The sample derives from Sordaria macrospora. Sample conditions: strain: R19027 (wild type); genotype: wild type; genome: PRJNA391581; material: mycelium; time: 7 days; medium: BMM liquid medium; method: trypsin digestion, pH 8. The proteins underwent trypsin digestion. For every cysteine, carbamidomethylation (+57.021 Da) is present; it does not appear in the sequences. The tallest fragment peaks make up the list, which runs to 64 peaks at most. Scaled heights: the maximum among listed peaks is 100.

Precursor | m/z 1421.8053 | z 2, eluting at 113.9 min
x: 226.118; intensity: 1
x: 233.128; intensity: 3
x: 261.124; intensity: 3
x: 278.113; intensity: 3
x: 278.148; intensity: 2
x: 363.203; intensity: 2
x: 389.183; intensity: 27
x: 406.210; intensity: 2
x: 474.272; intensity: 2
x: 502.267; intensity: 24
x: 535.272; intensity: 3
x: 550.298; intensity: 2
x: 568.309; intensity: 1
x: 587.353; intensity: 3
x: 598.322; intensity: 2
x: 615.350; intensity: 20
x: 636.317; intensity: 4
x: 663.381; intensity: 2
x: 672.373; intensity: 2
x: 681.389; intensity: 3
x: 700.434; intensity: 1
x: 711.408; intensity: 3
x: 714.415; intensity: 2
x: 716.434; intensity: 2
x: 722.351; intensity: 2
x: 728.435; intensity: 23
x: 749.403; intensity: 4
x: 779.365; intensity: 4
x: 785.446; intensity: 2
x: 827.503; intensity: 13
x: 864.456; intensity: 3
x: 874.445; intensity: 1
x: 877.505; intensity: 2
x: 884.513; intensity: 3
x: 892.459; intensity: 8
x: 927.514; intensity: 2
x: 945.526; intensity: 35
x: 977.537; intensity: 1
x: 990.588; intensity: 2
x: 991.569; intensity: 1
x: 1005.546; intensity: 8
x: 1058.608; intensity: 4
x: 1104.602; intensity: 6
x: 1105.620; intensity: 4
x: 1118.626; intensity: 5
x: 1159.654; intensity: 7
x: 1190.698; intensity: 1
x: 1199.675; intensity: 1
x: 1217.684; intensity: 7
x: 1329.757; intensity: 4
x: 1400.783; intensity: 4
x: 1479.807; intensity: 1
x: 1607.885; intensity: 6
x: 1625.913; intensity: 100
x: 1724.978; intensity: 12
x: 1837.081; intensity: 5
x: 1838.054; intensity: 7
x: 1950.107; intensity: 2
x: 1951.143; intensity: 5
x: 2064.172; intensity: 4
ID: GYGIPYQIILVPQAGITLPVLTTGTEK [near certain]
Formula: C133H216N30O38; Theoretical neutral mass: 2841.5892 Da; Precursor mass error: +2.4 ppm; Share of listed intensity explained: 81%; Backbone bonds with an ion: 14 of 26; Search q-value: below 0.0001; Protein: Extracellular serine-rich protein (SMACR_08770, A0A8S8ZLK9); Position in protein: 51-77; Species: Sordaria macrospora
Fragment matches:
y5: 535.272
y6 +T: 636.317
y7 +L: 749.403
y9 +PV: 945.526
y10 +L: 1058.608
y11 +T: 1159.654
y13 +GI: 1329.757
y14 +A: 1400.783
y16 +PQ: 1625.913
y17 +V: 1724.978
y18 +L: 1838.054
y19 +I: 1951.143
b3 +GYG: 278.113
b7: 779.365
b8 +I: 892.459
b9 +I: 1005.546
b10 +L: 1118.626
b11 +V: 1217.684
y9-H2O: 927.514
y16-H2O: 1607.885
b8-H2O: 874.445
b11-H2O: 1199.675
a8: 864.456
internal PQ: 226.118
internal PY-CO: 233.128
internal PY: 261.124
internal PYQ: 389.183
internal IPYQ: 502.267
internal PQAGIT: 568.309
internal PYQII: 615.350
internal PYQIIL: 728.435